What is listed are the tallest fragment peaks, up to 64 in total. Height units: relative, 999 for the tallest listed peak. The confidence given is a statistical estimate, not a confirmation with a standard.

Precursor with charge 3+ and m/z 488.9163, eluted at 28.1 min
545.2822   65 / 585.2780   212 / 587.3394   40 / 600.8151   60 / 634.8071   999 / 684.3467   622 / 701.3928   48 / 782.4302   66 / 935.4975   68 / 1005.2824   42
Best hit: PVVSFRETVC[+57.0215]DR (90%)
PTMs: carbamidomethylation on C10 | Theoretical neutral mass: 1463.7191 Da | Mass error: +5.4 ppm | Intensity explained: 82% | Backbone bonds with an ion: 3 of 11 | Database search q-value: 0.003 | From protein: Elongation factor 2 (LOS1, Q9ASR1) | Position in protein: 560-571 | Protein's organism: Arabidopsis thaliana | Peptide ends: one end was not made by the enzyme
Assignments: 585.28 [y9++], 634.81 [y10++], 684.35 [y11++]

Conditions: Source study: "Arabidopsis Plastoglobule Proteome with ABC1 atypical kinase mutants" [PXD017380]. This one is from Arabidopsis thaliana. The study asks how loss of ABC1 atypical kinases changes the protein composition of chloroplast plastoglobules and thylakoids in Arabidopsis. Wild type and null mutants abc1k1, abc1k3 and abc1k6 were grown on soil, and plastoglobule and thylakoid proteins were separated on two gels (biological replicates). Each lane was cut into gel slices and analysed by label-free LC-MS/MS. Sample conditions: strain: Col-0; time: 2.5 weeks growth; medium: soil, 16 hour photoperiod. Proteins were digested with trypsin. The data come from Q Exactive.